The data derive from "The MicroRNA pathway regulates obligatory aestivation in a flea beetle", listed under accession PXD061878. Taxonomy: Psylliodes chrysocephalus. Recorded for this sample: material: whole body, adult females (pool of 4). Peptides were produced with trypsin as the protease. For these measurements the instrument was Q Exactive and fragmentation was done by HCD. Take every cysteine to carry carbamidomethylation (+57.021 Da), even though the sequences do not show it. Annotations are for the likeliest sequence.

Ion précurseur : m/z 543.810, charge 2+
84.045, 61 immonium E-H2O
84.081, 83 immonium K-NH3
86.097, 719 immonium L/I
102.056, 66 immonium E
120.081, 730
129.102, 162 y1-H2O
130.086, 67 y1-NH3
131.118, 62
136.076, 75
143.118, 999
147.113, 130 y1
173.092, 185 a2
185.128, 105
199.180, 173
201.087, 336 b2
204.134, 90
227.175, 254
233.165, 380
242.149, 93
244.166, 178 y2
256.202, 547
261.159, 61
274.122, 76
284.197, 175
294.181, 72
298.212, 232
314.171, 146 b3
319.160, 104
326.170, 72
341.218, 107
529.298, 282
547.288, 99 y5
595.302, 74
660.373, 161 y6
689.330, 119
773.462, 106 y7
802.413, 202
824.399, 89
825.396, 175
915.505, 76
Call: AELLIMTAPK
Estimated confidence: 0.90
Other candidates: none close
Elemental formula: C49H87N11O14S; Share of listed intensity explained: 32%; Protein: non-specific serine/threonine protein kinase (PSYICH_LOCUS4557, A0A9P0CR31); Neutral mass: 1085.605 Da; Order not fixed by the main ion series: A1-E2, M6-A8